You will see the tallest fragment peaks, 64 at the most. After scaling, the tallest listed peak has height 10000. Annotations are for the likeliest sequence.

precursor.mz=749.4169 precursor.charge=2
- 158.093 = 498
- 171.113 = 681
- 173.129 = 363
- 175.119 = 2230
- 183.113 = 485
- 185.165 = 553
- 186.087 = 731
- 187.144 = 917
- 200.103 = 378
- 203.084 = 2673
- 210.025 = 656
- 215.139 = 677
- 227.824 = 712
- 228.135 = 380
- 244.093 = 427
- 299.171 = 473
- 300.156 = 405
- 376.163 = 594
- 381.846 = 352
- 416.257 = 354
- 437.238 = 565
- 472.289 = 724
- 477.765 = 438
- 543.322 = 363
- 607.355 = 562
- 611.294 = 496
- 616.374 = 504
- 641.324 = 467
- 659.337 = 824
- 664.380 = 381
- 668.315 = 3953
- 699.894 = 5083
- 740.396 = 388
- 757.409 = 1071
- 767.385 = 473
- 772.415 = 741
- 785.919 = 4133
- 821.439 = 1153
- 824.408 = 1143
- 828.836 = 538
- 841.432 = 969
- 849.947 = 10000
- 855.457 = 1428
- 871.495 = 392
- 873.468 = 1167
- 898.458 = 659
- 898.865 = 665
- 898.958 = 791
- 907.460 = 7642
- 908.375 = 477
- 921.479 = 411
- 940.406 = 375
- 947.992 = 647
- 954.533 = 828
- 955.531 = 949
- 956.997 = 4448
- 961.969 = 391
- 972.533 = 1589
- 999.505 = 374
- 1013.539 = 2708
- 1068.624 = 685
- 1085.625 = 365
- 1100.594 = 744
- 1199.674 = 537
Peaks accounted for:
- 175.119: y1
- 472.289: y4
- 1100.594: y10
- 1199.674: y11
- 171.113: b2
- 299.171: b3
- 158.093: y1-NH3
Interpretation: IGQVDAITLDPVTR 0.90
Modified residues: none
Chemical formula: C65H112N18O22
Theoretical neutral mass: 1496.8199 Da
Backbone bonds with an ion: 5 of 13
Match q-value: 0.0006
Neutral mass: 1496.819 Da
Order not fixed by the main ion series: I1-G2, D5-D10, P11-T13
Another precursor seems to contribute: ITVSKENTVIVDGAGDANQIAERVTQIR (4+), giving b2 215.139, y5 616.374, b7 772.415, b8 873.468, b9 972.533, b10 1085.625

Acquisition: Digestion protease: trypsin. Instrument used: Orbitrap Exploris 240.